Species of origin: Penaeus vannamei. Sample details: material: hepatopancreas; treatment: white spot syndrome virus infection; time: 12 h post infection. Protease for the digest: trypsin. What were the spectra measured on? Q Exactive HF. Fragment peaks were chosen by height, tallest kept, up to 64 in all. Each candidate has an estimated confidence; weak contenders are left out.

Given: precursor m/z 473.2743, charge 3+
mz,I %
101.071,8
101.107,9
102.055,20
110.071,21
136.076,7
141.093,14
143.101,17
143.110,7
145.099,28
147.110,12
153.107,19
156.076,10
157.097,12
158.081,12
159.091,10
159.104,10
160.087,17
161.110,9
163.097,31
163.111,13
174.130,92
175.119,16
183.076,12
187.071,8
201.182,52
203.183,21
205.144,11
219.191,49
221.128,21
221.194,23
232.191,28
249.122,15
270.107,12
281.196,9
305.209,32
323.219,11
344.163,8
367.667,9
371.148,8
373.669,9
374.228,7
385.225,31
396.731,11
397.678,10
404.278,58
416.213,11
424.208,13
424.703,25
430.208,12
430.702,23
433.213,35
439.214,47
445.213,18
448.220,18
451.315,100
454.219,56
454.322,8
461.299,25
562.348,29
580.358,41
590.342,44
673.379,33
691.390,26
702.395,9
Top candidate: (itraq8)-VGETFEK(itraq8)
Est. probability: 99%
Mods: an iTRAQ 8-plex tag on the N-terminus and an iTRAQ 8-plex tag on K7
Monoisotopic mass: 1416.8074 Da
Mass error: -4.5 ppm
Matched intensity: 29%
Backbone bonds with an ion: 6 of 6
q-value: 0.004
Species: Penaeus vannamei
Order not fixed by the main ion series: none
What each peak is: y1 +K(itraq8) = 451.32, y2 +E = 580.36, b1 +(itraq8)-V = 404.28, b2 +G = 461.30, b3 +E = 590.34, b4 +T = 691.39, b4-H2O = 673.38, a3 = 562.35, imm E = 102.06, intact tag = 305.21